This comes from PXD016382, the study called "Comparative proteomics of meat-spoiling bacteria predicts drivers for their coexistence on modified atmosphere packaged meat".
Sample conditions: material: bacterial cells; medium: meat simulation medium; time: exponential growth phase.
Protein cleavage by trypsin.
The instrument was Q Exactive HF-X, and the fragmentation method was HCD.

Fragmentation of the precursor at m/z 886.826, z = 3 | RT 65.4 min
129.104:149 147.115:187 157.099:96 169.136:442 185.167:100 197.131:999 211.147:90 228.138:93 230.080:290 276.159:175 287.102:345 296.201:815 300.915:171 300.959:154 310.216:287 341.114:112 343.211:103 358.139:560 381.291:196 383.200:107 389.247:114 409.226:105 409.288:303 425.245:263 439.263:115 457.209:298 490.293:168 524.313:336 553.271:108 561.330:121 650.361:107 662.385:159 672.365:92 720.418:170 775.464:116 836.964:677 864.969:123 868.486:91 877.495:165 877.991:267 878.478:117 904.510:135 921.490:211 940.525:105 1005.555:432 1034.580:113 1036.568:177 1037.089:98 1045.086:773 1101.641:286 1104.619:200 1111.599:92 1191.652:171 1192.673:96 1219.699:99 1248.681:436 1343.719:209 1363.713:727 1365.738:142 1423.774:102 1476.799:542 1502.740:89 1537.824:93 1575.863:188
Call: NDGAVLPILDLNGFK(+57.02)ISNPTIFSR [90%]
Modifications: carbamidomethylation on K15 | Chemical formula: C120H192N32O36 | Share of listed intensity explained: 30% | Bonds covered: 12 of 23 | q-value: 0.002 | Order taken from the database: N1-D2, P7-L11, G13-F14, S17-N18, P19-I21, F22-R24
Peak identities:
y18++ 1045.086
b4 358.139
b3 287.102
b5 457.209
b2 230.080
int(VLP) 310.216
y19++ 1101.641
y8 921.490
b11-NH3 1104.619
y18-NH3++ 1036.568
y6 720.418
int(PILD) 439.263
y9 1034.580
b4-NH3 341.114
b6-NH3 553.271
y3 409.226
y12 1423.774
y10 1219.699
int(GAV) 228.138
y13 1537.824